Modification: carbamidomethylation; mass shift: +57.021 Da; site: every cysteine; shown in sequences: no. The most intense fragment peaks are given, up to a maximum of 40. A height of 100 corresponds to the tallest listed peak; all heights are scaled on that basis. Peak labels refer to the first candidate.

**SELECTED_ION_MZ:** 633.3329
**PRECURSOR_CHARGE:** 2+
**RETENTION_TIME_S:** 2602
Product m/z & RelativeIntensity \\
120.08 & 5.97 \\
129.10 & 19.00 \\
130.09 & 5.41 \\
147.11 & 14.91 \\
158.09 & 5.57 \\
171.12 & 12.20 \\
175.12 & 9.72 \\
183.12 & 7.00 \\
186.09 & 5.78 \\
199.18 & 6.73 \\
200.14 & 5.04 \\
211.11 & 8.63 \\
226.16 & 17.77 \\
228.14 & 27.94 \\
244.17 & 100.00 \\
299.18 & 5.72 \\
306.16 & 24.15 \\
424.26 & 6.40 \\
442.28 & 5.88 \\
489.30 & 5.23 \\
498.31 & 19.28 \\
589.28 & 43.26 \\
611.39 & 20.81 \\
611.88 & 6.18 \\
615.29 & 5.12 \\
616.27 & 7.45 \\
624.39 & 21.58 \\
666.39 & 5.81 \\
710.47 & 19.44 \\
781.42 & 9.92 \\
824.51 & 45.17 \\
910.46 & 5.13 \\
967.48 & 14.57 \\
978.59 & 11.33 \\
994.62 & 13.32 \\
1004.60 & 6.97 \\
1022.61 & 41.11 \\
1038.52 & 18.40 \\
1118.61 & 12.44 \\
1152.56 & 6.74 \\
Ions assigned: b2+ (228.14) | y1-H2O+ (129.10) | y10+ (1038.52) | y1+ (147.11) | y9+ (967.48) | y7+ (781.42) | b2-NH3+ (211.11) | y11+ (1152.56) | imm. F (120.08) | y6+ (666.39) | b3+ (299.18) | y1-NH3+ (130.09) | y8+ (910.46) | a2+ (200.14)
Likeliest peptide: INAGEDFSTLAK [confident]
PTMs: none
Intensity explained: 24%
Bond coverage: 7 of 11
Neutral mass: 1264.651 Da
Order not fixed by the main ion series: F7-A11
Probable second peptide in the scan: RLIDIVNPTPK (2+, m/z 633.39): y2+ (244.17) | b4+ (498.31) | b6+ (710.47) | b7+ (824.51) | b9+ (1022.61)

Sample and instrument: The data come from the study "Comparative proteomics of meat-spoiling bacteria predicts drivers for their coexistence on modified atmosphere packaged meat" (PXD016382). Experimental condition: material: bacterial cells; medium: meat simulation medium; time: exponential growth phase. Protease: trypsin. The mass spectrometer used was Q Exactive HF-X, with HCD as the fragmentation method.